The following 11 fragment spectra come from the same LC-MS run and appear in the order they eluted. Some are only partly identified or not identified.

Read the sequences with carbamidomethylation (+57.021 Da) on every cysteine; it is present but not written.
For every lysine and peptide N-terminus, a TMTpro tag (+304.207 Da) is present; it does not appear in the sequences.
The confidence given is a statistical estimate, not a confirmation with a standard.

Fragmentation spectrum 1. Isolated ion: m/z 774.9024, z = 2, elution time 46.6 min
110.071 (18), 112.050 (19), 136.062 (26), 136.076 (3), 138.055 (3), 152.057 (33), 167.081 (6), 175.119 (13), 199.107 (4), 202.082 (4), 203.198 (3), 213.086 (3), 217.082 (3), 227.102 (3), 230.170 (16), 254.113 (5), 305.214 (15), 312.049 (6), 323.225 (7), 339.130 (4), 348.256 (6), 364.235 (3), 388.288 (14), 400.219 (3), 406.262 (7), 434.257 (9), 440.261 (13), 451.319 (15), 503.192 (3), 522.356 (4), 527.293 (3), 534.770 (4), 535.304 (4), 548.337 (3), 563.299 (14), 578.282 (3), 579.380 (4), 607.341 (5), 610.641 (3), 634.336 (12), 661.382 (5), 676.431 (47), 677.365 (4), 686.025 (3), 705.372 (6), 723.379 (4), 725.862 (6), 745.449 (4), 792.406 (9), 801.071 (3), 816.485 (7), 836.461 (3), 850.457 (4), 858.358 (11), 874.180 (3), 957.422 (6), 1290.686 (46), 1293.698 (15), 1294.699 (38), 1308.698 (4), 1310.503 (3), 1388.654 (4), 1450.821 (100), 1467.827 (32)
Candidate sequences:
* EEAAS(ph)PGAK with an M+1 precursor (prob. 0.99)
Calculated monoisotopic mass: 1546.7889 Da | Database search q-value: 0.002
Ions assigned: 305.214 [whole tag] | 406.262 [a1] | 434.257 [b1] | 451.319 [y1] | 522.356 [y2] | 535.304 [a2] | 563.299 [b2] | 579.380 [y3] | 634.336 [b3] | 676.431 [y4] | 705.372 [b4] | 745.449 [y5-H3PO4] | 816.485 [y6-H3PO4]

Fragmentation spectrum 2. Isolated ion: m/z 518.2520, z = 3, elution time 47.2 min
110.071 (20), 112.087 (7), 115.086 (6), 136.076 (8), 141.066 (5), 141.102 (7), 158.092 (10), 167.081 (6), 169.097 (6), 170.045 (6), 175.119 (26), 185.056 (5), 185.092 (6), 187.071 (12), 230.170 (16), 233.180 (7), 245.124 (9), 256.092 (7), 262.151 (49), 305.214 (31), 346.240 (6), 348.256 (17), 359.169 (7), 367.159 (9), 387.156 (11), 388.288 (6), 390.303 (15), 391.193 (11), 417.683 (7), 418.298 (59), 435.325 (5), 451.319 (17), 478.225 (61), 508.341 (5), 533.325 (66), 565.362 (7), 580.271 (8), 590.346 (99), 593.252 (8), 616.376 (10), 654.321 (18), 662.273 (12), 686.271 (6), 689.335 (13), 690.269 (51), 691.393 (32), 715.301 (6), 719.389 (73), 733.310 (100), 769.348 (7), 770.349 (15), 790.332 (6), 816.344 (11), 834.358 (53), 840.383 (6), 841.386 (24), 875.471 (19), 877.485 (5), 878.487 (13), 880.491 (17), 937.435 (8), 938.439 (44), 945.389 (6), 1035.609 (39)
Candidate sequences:
* LDGETAS(-h2o)DSESR (prob. 0.90)
Calculated monoisotopic mass: 1551.7337 Da | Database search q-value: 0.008
Ions assigned: 112.087 [Imm-R-NH3] | 141.066 [internal AS(-h2o)] | 158.092 [y1-NH3] | 175.119 [y1] | 185.056 [internal S(-h2o)D] | 187.071 [internal GE] | 245.124 [y2-NH3] | 256.092 [internal AS(-h2o)D] | 262.151 [y2] | 305.214 [whole tag] | 367.159 [y7^2+] | 390.303 [a1] | 391.193 [y3] | 417.683 [y8^2+] | 418.298 [b1] | 478.225 [y4] | 533.325 [b2] | 590.346 [b3] | 593.252 [y5] | 662.273 [y6] | 691.393 [a4] | 715.301 [y7-H2O] | 719.389 [b4] | 733.310 [y7] | 816.344 [y8-H2O] | 834.358 [y8] | 945.389 [y9-H2O]

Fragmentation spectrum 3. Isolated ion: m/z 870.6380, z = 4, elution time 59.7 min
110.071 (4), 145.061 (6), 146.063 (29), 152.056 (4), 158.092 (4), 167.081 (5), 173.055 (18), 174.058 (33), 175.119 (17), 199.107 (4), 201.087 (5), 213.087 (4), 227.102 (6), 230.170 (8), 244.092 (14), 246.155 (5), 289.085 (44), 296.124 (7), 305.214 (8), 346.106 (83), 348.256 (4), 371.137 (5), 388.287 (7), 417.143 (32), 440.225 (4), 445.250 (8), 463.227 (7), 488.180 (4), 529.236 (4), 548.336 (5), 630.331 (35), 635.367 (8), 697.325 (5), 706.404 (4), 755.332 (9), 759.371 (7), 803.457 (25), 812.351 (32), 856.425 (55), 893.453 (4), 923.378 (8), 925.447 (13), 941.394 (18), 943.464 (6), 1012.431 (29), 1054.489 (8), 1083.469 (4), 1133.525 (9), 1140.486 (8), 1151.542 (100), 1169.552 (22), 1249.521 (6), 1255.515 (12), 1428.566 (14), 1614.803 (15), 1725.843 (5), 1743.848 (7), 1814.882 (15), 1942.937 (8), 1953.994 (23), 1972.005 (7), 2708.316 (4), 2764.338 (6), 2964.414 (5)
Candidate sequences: no peptide assigned

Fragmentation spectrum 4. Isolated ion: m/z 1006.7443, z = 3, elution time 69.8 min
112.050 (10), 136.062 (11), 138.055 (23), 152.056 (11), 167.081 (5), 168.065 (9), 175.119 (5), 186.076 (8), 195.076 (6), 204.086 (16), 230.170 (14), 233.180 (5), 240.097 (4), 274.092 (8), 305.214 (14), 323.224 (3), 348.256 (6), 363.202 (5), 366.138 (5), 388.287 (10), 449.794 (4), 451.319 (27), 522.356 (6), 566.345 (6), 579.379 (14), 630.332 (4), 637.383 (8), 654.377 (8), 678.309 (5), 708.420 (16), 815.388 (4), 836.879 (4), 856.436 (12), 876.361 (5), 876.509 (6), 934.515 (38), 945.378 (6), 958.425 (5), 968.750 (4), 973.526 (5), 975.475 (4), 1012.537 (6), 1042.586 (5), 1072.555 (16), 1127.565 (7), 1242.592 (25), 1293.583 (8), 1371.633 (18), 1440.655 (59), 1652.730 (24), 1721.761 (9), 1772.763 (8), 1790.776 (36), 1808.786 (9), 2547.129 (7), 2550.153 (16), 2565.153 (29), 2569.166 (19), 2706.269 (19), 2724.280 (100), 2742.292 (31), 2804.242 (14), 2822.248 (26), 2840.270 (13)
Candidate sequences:
* SVYSDRDDES(ph)PDS(ph)S(ph)PEEQK (prob. 0.98)
Calculated monoisotopic mass: 3017.2115 Da | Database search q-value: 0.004
Ions assigned: 305.214 [whole tag] | 451.319 [y1] | 579.379 [y2] | 654.377 [b3] | 708.420 [y3] | 856.436 [b5] | 934.515 [y5] | 1012.537 [b6] | 1127.565 [b7] | 1242.592 [b8] | 1371.633 [b9] | 1440.655 [b10-H3PO4] | 1652.730 [b12-H3PO4]

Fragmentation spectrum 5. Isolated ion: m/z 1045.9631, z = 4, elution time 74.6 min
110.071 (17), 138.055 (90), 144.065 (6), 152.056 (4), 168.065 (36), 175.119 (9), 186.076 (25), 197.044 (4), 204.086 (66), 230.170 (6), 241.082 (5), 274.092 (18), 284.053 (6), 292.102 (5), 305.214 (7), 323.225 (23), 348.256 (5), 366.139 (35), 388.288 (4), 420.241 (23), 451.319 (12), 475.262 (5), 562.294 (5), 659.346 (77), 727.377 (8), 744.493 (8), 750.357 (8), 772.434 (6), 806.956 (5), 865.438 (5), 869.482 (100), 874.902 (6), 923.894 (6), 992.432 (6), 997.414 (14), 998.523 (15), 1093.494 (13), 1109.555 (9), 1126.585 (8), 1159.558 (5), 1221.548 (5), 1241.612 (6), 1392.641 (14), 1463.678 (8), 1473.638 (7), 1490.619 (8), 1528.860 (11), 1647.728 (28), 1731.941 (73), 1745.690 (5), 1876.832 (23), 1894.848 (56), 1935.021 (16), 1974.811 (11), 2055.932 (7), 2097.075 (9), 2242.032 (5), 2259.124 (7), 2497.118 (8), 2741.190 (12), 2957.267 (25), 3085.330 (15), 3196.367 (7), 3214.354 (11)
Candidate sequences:
* N(deam)QSDLDDQHDYDSVASDEDTDQEPLPSAGATRNNR (prob. 0.60)
Ions assigned: 110.071 [Imm-H] | 175.119 [y1] | 305.214 [whole tag] | 420.241 [b1] | 750.357 [b4] | 1093.494 [b7] | 1221.548 [b8] | 1473.638 [b10]

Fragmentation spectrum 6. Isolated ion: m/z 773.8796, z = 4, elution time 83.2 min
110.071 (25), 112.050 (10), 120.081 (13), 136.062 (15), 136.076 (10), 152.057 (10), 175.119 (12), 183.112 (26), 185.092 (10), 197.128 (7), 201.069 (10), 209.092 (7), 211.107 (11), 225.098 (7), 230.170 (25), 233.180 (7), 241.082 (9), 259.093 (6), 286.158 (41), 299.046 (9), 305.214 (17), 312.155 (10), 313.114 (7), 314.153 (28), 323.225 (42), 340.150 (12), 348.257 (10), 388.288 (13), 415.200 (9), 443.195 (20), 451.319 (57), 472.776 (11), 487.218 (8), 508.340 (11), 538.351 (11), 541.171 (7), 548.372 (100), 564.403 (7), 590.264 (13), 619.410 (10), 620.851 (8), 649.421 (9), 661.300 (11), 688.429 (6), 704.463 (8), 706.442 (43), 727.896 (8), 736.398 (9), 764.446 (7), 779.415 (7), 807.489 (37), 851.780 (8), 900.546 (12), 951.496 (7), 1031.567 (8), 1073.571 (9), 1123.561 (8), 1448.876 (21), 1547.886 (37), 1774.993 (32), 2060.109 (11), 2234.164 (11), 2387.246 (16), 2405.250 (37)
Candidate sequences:
* MS(ph)LEFATGDGTQPNGGLSHTGTPK with an M+1 precursor (prob. 0.90)
Calculated monoisotopic mass: 3090.4979 Da
Ions assigned: 110.071 [Imm-H] | 120.081 [Imm-F] | 305.214 [whole tag] | 451.319 [y1] | 472.776 [y6^2+] | 548.372 [y2] | 620.851 [y10-H2O^2+] | 649.421 [y3] | 688.429 [y4-H2O] | 706.442 [y4] | 807.489 [y5]

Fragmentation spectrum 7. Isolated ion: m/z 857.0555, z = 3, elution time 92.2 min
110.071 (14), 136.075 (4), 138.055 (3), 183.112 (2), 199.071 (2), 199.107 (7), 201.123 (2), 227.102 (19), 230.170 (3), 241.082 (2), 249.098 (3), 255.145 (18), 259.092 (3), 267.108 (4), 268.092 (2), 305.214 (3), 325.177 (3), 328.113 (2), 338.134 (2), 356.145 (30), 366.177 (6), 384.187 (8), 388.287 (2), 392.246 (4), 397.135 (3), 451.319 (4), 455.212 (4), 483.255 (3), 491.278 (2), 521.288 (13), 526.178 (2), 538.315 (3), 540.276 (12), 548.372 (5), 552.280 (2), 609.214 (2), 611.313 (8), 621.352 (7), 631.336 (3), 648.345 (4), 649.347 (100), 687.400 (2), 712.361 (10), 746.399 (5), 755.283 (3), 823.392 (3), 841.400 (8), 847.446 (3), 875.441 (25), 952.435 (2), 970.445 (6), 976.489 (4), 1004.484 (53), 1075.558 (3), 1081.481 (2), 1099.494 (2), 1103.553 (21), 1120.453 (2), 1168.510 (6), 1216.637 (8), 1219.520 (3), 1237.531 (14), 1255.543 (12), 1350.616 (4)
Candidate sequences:
* SEQPEEVLSS(ph)EEETAGVEHV (prob. 0.80)
* SEQPEEVLS(ph)SEEETAGVEHV (prob. 0.20)
Ions assigned (best match): 110.071 [Imm-H] | 183.112 [internal LS-H2O] | 199.107 [internal PE-CO] | 201.123 [internal LS] | 227.102 [internal PE] | 241.082 [internal EE-H2O] | 249.098 [internal EH-H2O] | 255.145 [y2] | 259.092 [internal EE] | 267.108 [internal EH] | 305.214 [whole tag] | 338.134 [internal PEE-H2O] | 356.145 [internal PEE] | 366.177 [y3-H2O] | 384.187 [y3] | 392.246 [b1] | 455.212 [internal PEEV] | 483.255 [y4] | 521.288 [b2] | 540.276 [y5] | 611.313 [y6] | 621.352 [a3] | 631.336 [b3-H2O] | 649.347 [b3] | 712.361 [y7] | 746.399 [b4] | 823.392 [y8-H2O] | 841.400 [y8] | 847.446 [a5] | 875.441 [b5] | 952.435 [y9-H2O] | 970.445 [y9] | 976.489 [a6] | 1004.484 [b6] | 1075.558 [a7] | 1081.481 [y10-H2O] | 1099.494 [y10] | 1103.553 [b7] | 1168.510 [y11-H3PO4] | 1216.637 [b8] | 1255.543 [y12-H3PO4]

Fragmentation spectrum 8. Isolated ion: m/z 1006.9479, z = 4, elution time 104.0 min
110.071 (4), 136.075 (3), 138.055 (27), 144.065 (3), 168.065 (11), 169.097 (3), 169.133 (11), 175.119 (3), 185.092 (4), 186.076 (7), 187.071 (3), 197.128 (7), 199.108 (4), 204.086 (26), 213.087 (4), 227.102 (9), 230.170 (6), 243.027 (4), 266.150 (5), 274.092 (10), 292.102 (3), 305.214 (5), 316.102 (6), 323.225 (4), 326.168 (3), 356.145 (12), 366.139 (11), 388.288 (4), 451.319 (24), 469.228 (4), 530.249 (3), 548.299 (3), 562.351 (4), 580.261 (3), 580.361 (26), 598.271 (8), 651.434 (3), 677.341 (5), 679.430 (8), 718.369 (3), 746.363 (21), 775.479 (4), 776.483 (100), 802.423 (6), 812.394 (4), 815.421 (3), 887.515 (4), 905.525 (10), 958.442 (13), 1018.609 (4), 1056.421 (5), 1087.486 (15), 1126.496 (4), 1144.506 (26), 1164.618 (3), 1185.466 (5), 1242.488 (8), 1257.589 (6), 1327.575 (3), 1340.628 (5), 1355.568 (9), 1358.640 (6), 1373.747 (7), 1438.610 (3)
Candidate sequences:
* GSAES(ph)PDEGITTTEGEGECEQTPEELEPVEK with an M+2 precursor (prob. 0.80)
Ions assigned: 305.214 [whole tag] | 326.168 [internal EPV] | 356.145 [internal PEE] | 451.319 [y1] | 469.228 [internal PEEL] | 562.351 [y2-H2O] | 580.361 [y2] | 598.271 [internal PEELE] | 679.430 [y3] | 718.369 [b5-H3PO4] | 776.483 [y4] | 815.421 [b6-H3PO4] | 887.515 [y5-H2O] | 905.525 [y5] | 1018.609 [y6] | 1327.575 [b10] | 1373.747 [y9]

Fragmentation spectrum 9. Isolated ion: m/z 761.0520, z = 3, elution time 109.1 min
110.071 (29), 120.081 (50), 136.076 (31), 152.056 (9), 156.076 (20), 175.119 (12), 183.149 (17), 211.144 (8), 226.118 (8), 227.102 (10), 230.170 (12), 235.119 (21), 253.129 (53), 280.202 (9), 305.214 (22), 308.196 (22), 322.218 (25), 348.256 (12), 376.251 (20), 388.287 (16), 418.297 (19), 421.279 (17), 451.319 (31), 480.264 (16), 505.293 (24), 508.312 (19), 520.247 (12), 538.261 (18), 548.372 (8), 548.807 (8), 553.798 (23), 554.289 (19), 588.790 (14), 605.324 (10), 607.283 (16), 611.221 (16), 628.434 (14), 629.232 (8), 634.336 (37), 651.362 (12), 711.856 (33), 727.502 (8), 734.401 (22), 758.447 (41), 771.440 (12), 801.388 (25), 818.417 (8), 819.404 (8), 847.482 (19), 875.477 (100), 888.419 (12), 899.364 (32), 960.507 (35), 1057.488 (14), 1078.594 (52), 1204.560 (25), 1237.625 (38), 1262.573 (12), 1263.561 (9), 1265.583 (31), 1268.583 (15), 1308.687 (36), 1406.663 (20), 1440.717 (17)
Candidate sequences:
* AEEQLPPLLSPPS(ph)PSTPH (prob. 0.85)
* AEEQLPPLLSPPSPST(ph)PH (prob. 0.05)
Calculated monoisotopic mass: 2280.1364 Da
Ions assigned (best match): 110.071 [Imm-H] | 156.076 [y1] | 235.119 [y2-H2O] | 253.129 [y2] | 305.214 [whole tag] | 308.196 [internal LPP] | 348.256 [a1] | 376.251 [b1] | 421.279 [internal LPPL] | 505.293 [b2] | 508.312 [internal PPLLS] | 520.247 [y5-H2O] | 538.261 [y5] | 607.283 [y6-H3PO4] | 634.336 [b3] | 801.388 [y8-H3PO4] | 847.482 [a5] | 875.477 [b5] | 888.419 [y9-H3PO4] | 899.364 [y8] | 1308.687 [y13-H3PO4] | 1406.663 [y13]

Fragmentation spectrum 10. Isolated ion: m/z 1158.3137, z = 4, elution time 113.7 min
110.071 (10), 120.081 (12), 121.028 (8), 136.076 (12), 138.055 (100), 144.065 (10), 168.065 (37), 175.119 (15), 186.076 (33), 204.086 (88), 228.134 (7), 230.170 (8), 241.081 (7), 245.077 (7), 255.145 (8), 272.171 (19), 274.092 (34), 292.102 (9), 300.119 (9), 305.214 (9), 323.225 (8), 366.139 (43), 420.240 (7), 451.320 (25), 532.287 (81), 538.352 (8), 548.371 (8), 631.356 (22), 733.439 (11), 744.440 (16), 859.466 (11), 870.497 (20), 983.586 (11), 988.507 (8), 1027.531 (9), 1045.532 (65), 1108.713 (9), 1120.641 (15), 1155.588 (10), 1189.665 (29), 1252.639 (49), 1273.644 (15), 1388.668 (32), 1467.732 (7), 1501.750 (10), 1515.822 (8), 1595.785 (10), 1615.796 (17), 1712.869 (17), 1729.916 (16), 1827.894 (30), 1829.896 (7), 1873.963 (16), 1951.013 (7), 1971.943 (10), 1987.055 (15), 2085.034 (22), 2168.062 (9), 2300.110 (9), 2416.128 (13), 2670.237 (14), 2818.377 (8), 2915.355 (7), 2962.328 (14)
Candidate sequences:
* DSILHLHS(ph)PTQVDSGITDN(deam)GGGTLDVNIDDIGEDIVPYPR (prob. 0.45)
* DSILHLHS(ph)PTQVDSGITDNGGGTLDVNIDDIGEDIVPYPR with an M+1 precursor (prob. 0.40)
Ions assigned (best match): 110.071 [Imm-H] | 136.076 [Imm-Y] | 175.119 [y1] | 228.134 [internal QV] | 245.077 [internal ED] | 255.145 [y2-NH3] | 272.171 [y2] | 305.214 [whole tag] | 420.240 [b1] | 532.287 [y4] | 631.356 [y5] | 733.439 [b4] | 744.440 [y6] | 859.466 [y7] | 870.497 [b5] | 983.586 [b6] | 988.507 [y8] | 1045.532 [y9] | 1120.641 [b7] | 1189.665 [b8-H3PO4] | 1273.644 [y11] | 1388.668 [y12] | 1467.732 [b10-H2O] | 1501.750 [y13] | 1515.822 [b11-H3PO4] | 1595.785 [b11-H2O] | 1615.796 [y14] | 1712.869 [b12] | 1729.916 [b13-H3PO4] | 1827.894 [b13] | 1829.896 [y16] | 1873.963 [b15-H3PO4] | 1971.943 [b15] | 1987.055 [b16-H3PO4] | 2085.034 [b16] | 2168.062 [b17-H2O] | 2416.128 [b19] | 2670.237 [b23-H2O] | 2818.377 [b25-H3PO4]

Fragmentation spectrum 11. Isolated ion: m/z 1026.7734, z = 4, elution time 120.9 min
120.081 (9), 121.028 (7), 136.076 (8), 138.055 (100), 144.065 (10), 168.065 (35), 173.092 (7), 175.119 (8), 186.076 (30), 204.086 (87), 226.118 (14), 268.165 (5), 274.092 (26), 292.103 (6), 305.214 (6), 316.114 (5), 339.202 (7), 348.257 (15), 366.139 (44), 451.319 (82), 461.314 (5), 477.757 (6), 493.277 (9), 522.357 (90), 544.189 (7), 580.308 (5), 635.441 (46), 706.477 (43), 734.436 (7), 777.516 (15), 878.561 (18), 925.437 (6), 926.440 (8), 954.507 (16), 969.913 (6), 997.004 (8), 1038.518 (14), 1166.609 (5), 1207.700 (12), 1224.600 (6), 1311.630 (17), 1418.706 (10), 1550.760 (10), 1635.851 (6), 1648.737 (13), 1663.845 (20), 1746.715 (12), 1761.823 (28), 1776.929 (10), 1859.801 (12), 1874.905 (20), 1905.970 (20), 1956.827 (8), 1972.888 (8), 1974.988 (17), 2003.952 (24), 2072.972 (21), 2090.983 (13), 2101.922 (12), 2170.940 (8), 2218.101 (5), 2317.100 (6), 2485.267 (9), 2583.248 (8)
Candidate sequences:
* RLS(ph)NVSS(ph)SGS(ph)INLLESPQLATLAEDVTAALAK (prob. 0.20)
* RLS(ph)NVSSS(ph)GS(ph)INLLESPQLATLAEDVTAALAK (prob. 0.15)
* RLS(ph)NVS(ph)SSGS(ph)INLLESPQLATLAEDVTAALAK (prob. 0.15)
* RLS(ph)NVSS(ph)S(ph)GSINLLESPQLATLAEDVTAALAK (prob. 0.15)
Ions assigned (best match): 173.092 [internal AT] | 226.118 [internal PQ] | 305.214 [whole tag] | 316.114 [internal AED] | 339.202 [internal PQL] | 451.319 [y1] | 461.314 [b1] | 477.757 [b5^2+] | 522.357 [y2] | 635.441 [y3] | 706.477 [y4] | 777.516 [y5] | 878.561 [y6] | 954.507 [b5] | 1648.737 [b12-H3PO4] | 1746.715 [b12] | 1761.823 [b13-H3PO4] | 1859.801 [b13] | 1874.905 [b14-H3PO4] | 1972.888 [b14] | 2003.952 [b15-H3PO4] | 2090.983 [b16-H3PO4] | 2101.922 [b15] | 2170.940 [b16-H2O]

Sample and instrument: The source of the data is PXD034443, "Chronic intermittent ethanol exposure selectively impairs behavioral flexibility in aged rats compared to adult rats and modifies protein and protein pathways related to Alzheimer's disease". Sample: Rattus norvegicus. Sample conditions: material: hippocampus; time: aged (70 weeks old at start); extract: phosphopeptide enrichment; tmt mix: ethanol gavage and water gavage rats; fraction: 11. The digest was prepared with trypsin. Measured on Q Exactive HF.